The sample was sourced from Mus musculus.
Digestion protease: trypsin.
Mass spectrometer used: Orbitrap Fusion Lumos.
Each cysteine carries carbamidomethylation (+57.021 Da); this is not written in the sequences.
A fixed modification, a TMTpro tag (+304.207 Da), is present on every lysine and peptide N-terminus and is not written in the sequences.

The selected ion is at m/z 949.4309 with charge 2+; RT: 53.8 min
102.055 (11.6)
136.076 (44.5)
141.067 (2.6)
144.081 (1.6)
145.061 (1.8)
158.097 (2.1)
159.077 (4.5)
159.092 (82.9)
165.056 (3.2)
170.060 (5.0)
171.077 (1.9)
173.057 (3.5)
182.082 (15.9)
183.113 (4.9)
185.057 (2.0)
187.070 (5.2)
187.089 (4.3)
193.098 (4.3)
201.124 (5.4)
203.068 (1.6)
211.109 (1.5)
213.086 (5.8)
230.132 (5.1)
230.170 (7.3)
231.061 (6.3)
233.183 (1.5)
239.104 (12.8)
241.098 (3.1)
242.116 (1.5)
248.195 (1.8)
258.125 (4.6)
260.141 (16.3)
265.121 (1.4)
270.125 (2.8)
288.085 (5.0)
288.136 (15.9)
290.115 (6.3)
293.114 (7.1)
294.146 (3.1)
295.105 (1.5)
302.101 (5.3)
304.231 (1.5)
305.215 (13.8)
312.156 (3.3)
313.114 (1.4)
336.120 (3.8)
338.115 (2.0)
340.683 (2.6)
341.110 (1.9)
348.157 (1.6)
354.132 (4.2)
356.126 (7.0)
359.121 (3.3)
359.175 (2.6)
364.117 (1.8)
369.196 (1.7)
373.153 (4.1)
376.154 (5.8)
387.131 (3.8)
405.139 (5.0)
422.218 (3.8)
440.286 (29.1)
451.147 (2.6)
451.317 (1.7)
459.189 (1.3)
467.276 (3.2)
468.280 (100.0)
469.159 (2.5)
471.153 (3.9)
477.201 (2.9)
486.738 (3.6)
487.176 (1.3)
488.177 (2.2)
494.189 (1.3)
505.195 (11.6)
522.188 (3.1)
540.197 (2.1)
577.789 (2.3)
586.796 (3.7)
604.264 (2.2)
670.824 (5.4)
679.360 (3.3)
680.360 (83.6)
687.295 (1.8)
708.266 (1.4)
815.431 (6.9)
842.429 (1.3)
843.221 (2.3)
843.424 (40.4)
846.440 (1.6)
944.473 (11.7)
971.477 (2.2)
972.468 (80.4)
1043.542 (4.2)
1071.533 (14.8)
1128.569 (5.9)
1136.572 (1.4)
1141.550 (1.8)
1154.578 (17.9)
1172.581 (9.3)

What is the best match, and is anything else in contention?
{"YPDYEVTWADDGY": "99%"}

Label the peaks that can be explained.
102.055  imm. E
136.076  imm. Y
145.061  internal DG-CO
159.092  imm. W
173.057  internal DG
182.082  y1
183.113  internal VT-H2O
201.124  internal VT
203.068  internal DD-CO
213.086  internal PD
231.061  internal DD
239.104  y2
258.125  internal WA
260.141  internal TW-CO
265.121  internal YE-CO
270.125  internal TW-H2O
288.085  internal DDG
288.136  internal TW
293.114  internal YE
302.101  internal ADD
305.215  cleaved tag
336.120  y3-H2O
354.132  y3
359.121  internal ADDG
359.175  internal TWA
373.153  internal WAD
376.154  internal PDY
440.286  a1
451.147  y4-H2O
468.280  b1
469.159  y4
488.177  internal WADD
505.195  internal PDYE
522.188  y5-H2O
540.197  y5
604.264  internal PDYEV
680.360  b3
708.266  y6-H2O
815.431  a4
843.424  b4
944.473  a5
972.468  b5
1043.542  a6
1071.533  b6
1154.578  b7-H2O
1172.581  b7

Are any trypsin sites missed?
No, none.